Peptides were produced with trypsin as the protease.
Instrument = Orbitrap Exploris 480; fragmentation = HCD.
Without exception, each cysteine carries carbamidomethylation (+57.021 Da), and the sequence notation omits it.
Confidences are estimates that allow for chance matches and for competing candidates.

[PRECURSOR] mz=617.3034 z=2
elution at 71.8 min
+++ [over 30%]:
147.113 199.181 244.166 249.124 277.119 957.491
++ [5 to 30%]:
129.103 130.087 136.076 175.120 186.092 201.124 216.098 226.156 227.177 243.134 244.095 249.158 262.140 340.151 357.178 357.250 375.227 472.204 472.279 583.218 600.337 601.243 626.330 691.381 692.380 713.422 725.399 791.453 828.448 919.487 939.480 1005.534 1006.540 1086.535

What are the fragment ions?
y1-H2O 129.103
y1-NH3 130.087
y1 147.113
QD-CO internal 216.098
y2-H2O 226.156
QD internal 244.095
y2 244.166
a2 249.124
b2 277.119
DLQ internal 357.178
y3 357.250
DLQD internal 472.204
y4 472.279
y5 600.337
y6 713.422
y7 828.448
y8-H2O 939.480
y8 957.491
y9 1086.535

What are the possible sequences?
FEEDLQDLPK
Estimated probability: 0.99

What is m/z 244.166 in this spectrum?
mz=244.166; ion=y2; description=the last 2 residues (PK), charge 1+

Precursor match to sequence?
We calculate m/z 617.3035, so the error is -0.2 ppm.

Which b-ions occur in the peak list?
b2.

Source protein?
UDP-glucuronosyltransferase (UGT41A1, G9LPV2), residues 325 to 334.